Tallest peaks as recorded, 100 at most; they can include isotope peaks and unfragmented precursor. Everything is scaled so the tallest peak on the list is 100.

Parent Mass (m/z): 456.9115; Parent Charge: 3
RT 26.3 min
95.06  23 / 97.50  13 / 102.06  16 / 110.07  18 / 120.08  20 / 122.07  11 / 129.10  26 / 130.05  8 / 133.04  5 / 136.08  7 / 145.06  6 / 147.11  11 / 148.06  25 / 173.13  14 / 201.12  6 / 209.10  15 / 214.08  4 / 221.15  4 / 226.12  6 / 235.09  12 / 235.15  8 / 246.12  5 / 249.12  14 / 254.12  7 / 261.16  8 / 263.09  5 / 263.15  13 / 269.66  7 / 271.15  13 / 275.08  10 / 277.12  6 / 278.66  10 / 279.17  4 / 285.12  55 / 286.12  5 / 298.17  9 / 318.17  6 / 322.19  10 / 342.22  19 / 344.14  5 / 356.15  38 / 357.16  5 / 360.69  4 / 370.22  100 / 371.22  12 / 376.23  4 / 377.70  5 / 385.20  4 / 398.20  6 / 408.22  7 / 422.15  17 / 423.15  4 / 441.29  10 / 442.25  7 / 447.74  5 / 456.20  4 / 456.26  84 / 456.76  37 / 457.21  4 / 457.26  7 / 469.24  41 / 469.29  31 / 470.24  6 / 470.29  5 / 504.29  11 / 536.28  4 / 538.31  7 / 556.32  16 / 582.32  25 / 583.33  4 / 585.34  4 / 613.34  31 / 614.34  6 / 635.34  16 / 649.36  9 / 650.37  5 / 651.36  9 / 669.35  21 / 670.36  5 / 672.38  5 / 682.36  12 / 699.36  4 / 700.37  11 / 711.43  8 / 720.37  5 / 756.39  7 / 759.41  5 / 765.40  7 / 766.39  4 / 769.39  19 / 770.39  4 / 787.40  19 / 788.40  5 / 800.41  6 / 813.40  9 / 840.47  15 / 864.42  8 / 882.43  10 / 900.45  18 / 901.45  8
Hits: {"RNVVSGSSLLAHE": "99%"}
Modified residues: none; Formula: C57H97N19O20; Calculated mass: 1367.7157 Da; Error: -2.2 ppm; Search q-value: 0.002; Precursor neutral mass: 1367.713 Da
Ion assignments: 102.06 [imm. E]; 110.07 [imm. H]; 130.05 [y1-18]; 145.06 [int(SG)]; 148.06 [y1]; 173.13 [int(SL-28)]; 201.12 [int(SL)]; 209.10 [int(AH)]; 226.12 [y4-18^2]; 254.12 [b2-17]; 269.66 [b5-18^2]; 271.15 [b2]; 278.66 [b5^2]; 279.17 [b5^2 M+1]; 285.12 [y2]; 286.12 [y2 M+1]; 298.17 [b6-18^2]; 322.19 [int(LAH)]; 342.22 [a3]; 356.15 [y3]; 357.16 [y3 M+1]; 370.22 [b3]; 371.22 [b3 M+1]; 385.20 [b8-18^2]; 398.20 [y8-18^2]; 441.29 [a4]; 469.24 [y4]; 469.29 [b4]; 470.24 [y4 M+1]; 470.29 [b4 M+1]; 538.31 [b5-18]; 556.32 [b5]; 582.32 [y5]; 583.33 [y5 M+1]; 585.34 [a6]; 613.34 [b6]; 614.34 [b6 M+1]; 669.35 [y6]; 670.36 [y6 M+1]; 672.38 [a7]; 682.36 [b7-18]; 700.37 [b7]; 756.39 [y7]; 759.41 [a8]; 769.39 [b8-18]; 770.39 [b8-18 M+1]; 787.40 [b8]; 788.40 [b8 M+1]; 813.40 [y8]; 882.43 [y9-18]; 900.45 [y9]; 901.45 [y9 M+1]

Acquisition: Bottom-up proteomic characterization of crude venom from the Amazonian scorpion Tityus metuendus, part of a comparison of venoms from three Amazonian scorpion species with Tityus serrulatus as reference. This dataset holds a single run of T. metuendus venom digested with the multi-enzymatic limited digestion (MELD) protocol. Recorded for this sample: organism: Tityus metuendus; material: crude soluble venom; extract: multi-enzymatic limited digestion (trypsin, Glu-C, chymotrypsin); method: nanoLC-MS/MS, Q Exactive Plus, positive mode, DDA Top12. Fragmented using HCD.